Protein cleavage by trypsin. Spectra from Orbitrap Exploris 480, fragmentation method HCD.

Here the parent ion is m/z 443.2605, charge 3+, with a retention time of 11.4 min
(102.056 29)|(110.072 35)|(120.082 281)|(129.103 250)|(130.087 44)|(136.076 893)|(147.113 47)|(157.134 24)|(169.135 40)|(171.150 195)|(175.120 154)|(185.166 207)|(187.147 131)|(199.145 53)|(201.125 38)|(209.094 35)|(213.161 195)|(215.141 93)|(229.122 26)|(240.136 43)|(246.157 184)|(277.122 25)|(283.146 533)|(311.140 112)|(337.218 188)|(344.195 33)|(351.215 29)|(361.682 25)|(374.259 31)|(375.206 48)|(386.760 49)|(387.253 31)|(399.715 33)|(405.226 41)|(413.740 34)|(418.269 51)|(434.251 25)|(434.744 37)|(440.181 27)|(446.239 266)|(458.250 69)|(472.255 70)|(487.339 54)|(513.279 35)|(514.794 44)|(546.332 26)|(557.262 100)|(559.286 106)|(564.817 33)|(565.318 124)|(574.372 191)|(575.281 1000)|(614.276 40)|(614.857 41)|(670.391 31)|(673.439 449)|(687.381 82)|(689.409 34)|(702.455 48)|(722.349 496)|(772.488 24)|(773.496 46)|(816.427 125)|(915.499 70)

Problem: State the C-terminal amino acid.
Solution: R, arginine.

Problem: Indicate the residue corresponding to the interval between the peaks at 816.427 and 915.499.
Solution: The residue mass of valine (V) is 99.068, which matches the gap of 99.072.

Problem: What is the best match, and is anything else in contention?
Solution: VVTLVEKSPEAR - 99%

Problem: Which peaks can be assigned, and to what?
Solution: 171.150 a2 | 246.157 y2 | 175.120 y1 | 816.427 y7 | 565.318 y10++ | 559.286 y5 | 687.381 y6 | 472.255 y4 | 915.499 y8 | 458.250 y8++ | 199.145 b2 | 375.206 y3 | 514.794 y9++ | 614.857 y11++ | 399.715 y7-H2O++ | 344.195 y6++ | 102.056 imm(E)
Apparently also in the isolation window: YFEAEAR [z=2] - 311.140 b2 | 440.181 b3 | 446.239 y4 | 575.281 y5 | 722.349 y6